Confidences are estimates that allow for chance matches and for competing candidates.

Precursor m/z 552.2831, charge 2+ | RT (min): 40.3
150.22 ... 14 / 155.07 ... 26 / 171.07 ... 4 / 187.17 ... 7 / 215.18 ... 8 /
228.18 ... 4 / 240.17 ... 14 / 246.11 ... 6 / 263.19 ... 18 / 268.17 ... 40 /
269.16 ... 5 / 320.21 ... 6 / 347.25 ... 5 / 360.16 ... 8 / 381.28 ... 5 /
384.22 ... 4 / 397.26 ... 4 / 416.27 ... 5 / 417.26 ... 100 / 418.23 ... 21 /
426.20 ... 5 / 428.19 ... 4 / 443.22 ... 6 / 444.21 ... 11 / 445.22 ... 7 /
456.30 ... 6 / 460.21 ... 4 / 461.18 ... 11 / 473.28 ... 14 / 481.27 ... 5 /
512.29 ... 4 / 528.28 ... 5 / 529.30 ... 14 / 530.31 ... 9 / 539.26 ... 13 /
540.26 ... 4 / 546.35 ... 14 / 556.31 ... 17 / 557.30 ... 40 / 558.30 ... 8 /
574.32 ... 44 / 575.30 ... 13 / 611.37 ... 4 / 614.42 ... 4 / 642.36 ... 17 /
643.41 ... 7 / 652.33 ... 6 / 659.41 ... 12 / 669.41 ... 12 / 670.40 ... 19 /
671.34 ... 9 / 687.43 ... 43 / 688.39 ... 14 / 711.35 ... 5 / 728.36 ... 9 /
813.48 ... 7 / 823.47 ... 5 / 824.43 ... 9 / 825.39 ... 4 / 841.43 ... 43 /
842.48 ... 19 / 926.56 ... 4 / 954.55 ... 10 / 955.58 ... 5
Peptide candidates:
* ITGGMNIPGLM | 0.99
Mods: none
Elemental formula: C47H82N12O14S2
Mass error: +0.1 ppm
Share of listed intensity explained: 65%
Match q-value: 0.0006
What each peak is: y1+ 150.22, a2+ 187.17, b2+ 215.18, y2+ 263.19, y3+ 320.21, y4+ 417.26, y4+ 13C 418.23, b5+ 460.21, y5-H2O+ 512.29, y5+ 530.31, a6+ 546.35, b6-H2O+ 556.31, b6-NH3+ 557.30, b6-NH3+ 13C 558.30, b6+ 574.32, b6+ 13C 575.30, a7+ 659.41, b7-H2O+ 669.41, b7-NH3+ 670.40, b7-NH3+ 13C 671.34, b7+ 687.43, b7+ 13C 688.39, a9+ 813.48, b9-H2O+ 823.47, b9-NH3+ 824.43, b9-NH3+ 13C 825.39, b9+ 841.43, b9+ 13C 842.48, a10+ 926.56, b10+ 954.55, b10+ 13C 955.58

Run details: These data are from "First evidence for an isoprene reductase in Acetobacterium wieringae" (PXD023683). Experimental condition: organism: enrichment culture (Acetobacterium wieringae and Comamonas sp.); material: cells; medium: H2/bicarbonate minimal medium; treatment: no isoprene; time: 10 days. Peptides were generated by digestion with trypsin. Run on Orbitrap Fusion Lumos, fragmented with HCD. The fragment scans are low resolution (about ±0.5 m/z).